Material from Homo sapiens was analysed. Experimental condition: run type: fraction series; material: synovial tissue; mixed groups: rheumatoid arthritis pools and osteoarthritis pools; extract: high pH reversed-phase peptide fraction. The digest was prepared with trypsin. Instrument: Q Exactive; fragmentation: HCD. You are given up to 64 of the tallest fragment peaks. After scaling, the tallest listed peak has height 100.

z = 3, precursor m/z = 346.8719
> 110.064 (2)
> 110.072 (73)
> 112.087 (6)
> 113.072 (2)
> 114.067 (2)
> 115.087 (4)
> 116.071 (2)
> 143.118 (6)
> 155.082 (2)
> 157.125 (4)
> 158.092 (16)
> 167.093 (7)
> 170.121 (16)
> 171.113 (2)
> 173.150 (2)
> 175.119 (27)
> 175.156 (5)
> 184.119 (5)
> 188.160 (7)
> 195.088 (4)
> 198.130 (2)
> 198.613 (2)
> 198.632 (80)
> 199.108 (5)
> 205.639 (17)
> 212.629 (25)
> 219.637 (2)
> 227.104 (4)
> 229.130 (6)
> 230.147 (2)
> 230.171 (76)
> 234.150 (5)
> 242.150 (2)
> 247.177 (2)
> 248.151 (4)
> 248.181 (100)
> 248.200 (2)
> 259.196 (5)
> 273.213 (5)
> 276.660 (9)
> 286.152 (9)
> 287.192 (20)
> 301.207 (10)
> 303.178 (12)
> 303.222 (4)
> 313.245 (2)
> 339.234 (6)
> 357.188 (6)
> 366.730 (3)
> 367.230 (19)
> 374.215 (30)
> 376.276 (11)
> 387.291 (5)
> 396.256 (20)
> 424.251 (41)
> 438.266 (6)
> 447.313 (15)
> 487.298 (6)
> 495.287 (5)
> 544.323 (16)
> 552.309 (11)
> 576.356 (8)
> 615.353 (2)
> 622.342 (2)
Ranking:
1) [TMT6plex]-GHAGLAGAR 99%
Molecular formula: C41[13C]4H76N15[15N]O12 | Precursor mass error: +0.5 ppm | Bonds covered: 7 of 8 | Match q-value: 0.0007 | Source protein: Collagen alpha-2(I) chain (COL1A2, P08123) | Protein's organism: Homo sapiens | Precursor neutral mass: 1037.594 Da | Order not fixed by the main ion series: G7-A8
Peak annotations:
> 110.064 (2) <unassigned>
> 110.072 (73) <imm(H)>
> 112.087 (6) <imm(R-NH3)>
> 113.072 (2) <unassigned>
> 114.067 (2) <unassigned>
> 115.087 (4) <unassigned>
> 116.071 (2) <unassigned>
> 143.118 (6) <GL-CO internal>
> 155.082 (2) <unassigned>
> 157.125 (4) <unassigned>
> 158.092 (16) <y1-NH3>
> 167.093 (7) <unassigned>
> 170.121 (16) <unassigned>
> 171.113 (2) <GL internal>
> 173.150 (2) <unassigned>
> 175.119 (27) <y1>
> 175.156 (5) <unassigned>
> 184.119 (5) <unassigned>
> 188.160 (7) <unassigned>
> 195.088 (4) <unassigned>
> 198.130 (2) <unassigned>
> 198.613 (2) <unassigned>
> 198.632 (80) <unassigned>
> 199.108 (5) <unassigned>
> 205.639 (17) <unassigned>
> 212.629 (25) <b2^2>
> 219.637 (2) <unassigned>
> 227.104 (4) <unassigned>
> 229.130 (6) <y2-NH3>
> 230.147 (2) <unassigned>
> 230.171 (76) <tag ion>
> 234.150 (5) <unassigned>
> 242.150 (2) <AGL internal>
> 247.177 (2) <unassigned>
> 248.151 (4) <b3^2>
> 248.181 (100) <unassigned>
> 248.200 (2) <unassigned>
> 259.196 (5) <a1>
> 273.213 (5) <unassigned>
> 276.660 (9) <b4^2>
> 286.152 (9) <y3-NH3>
> 287.192 (20) <b1>
> 301.207 (10) <unassigned>
> 303.178 (12) <y3>
> 303.222 (4) <unassigned>
> 313.245 (2) <unassigned>
> 339.234 (6) <unassigned>
> 357.188 (6) <y4-NH3>
> 366.730 (3) <unassigned>
> 367.230 (19) <unassigned>
> 374.215 (30) <y4>
> 376.276 (11) <unassigned>
> 387.291 (5) <unassigned>
> 396.256 (20) <a2>
> 424.251 (41) <b2>
> 438.266 (6) <unassigned>
> 447.313 (15) <unassigned>
> 487.298 (6) <y5>
> 495.287 (5) <b3>
> 544.323 (16) <y6>
> 552.309 (11) <b4>
> 576.356 (8) <unassigned>
> 615.353 (2) <y7>
> 622.342 (2) <unassigned>